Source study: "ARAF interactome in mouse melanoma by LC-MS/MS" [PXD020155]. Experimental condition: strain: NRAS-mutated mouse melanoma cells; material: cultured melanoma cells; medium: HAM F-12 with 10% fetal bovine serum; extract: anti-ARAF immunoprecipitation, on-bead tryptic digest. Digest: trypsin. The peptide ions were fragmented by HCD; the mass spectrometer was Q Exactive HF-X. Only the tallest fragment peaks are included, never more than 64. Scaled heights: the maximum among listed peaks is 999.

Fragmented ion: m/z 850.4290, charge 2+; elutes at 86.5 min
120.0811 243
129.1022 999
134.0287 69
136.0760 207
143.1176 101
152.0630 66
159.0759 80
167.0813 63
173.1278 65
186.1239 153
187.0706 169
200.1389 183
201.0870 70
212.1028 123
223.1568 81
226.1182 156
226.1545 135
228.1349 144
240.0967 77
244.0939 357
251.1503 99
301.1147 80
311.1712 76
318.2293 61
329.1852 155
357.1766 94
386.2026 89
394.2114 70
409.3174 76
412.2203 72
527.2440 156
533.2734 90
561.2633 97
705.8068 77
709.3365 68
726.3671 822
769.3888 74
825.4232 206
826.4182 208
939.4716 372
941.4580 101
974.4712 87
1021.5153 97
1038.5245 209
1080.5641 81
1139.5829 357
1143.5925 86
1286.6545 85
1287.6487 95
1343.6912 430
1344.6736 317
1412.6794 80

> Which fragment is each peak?
mz,ion
120.0811,Imm-F
159.0759,a2
187.0706,b2
228.1349,int. GIG
244.0939,b3
311.1712,int. NVP
357.1766,b4
533.2734,a6
561.2633,b6
709.3365,y6-NH3
726.3671,y6
825.4232,y7
939.4716,y8
1021.5153,y9-NH3
1139.5829,y10
1286.6545,y11
1287.6487,y11 13C
1343.6912,y12

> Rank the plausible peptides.
#1 DAGIGFTVNVPWNGPR - firm